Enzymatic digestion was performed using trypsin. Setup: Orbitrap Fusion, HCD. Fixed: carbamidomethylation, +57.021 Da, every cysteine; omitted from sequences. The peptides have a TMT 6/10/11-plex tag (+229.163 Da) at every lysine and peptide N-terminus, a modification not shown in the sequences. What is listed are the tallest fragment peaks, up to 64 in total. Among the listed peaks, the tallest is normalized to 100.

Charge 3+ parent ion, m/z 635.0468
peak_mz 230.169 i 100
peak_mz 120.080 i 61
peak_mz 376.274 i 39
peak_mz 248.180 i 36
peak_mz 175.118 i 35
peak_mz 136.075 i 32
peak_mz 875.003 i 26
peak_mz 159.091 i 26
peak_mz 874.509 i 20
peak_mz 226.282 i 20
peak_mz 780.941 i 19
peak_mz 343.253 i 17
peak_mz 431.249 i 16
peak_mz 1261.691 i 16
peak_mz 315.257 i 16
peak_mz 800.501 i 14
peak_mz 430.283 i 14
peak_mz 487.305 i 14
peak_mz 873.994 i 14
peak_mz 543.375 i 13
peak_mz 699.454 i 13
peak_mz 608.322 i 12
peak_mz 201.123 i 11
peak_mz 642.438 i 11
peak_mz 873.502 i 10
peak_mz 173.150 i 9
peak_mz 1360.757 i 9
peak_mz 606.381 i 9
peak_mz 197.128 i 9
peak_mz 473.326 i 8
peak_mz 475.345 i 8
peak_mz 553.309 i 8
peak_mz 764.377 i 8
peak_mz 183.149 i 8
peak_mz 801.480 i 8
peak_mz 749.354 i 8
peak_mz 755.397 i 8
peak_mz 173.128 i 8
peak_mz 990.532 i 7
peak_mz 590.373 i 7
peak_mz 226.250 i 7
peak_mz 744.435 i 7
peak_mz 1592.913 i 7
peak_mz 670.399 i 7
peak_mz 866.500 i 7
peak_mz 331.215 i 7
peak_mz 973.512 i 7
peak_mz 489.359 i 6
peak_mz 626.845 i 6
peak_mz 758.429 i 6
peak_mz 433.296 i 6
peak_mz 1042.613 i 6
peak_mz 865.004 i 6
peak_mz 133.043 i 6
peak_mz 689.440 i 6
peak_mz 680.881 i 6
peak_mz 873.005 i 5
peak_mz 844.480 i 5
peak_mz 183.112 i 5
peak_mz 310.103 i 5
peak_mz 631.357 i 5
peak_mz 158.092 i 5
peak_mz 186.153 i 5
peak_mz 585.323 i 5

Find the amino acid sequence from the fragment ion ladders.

Precursor neutral mass is 1902.119 Da (m/z 635.0468, charge state 3+).

y series, C-terminal residue first, counted from water plus a proton (19.018):
y1 175.118: +156.100 = R
y ion 990.532: +815.414 = an unread stretch
y ion 1261.691: +271.159 = an unread stretch
y ion 1360.757: +99.066 = V
From the last y ion up to MH+: 542.37 = an unread stretch

b ions read from the N-terminal end; the starting point is a proton (1.007):
b1 343.253: +342.246 = L/I with the terminal +229.16
b2 430.283: +87.030 = S
b3 543.375: +113.092 = L/I
b4 642.438: +99.063 = V
b5 699.454: +57.016 = G
b6 800.501: +101.047 = T

Across the two ladders, b 800.501 to the complement of y 990.532: 113.10 = L/I

These singly charged ions give only part of the sequence: LSLVGTL<gap 815.414>R. L stands for leucine or isoleucine, which have the same mass.

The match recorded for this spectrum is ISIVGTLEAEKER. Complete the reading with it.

- EAEK(tmt)E: calculated 815.423, observed 815.414
Its calculated mass is 1902.119 Da, and the precursor gives 1902.119.

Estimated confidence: 99%
Fragment ions:
y1-NH3: 158.092
y1: 175.118
whole tag: 230.169
a1: 315.257
y3++: 331.215
b1: 343.253
b2: 430.283
y5++: 431.249
b3: 543.375
y9++: 631.357
b4: 642.438
y10++: 680.881
b5: 699.454
y12++: 780.941
b6: 800.501
y5-NH3: 844.480
b12++: 865.004
y6-NH3: 973.512
y6: 990.532
y9: 1261.691
y10: 1360.757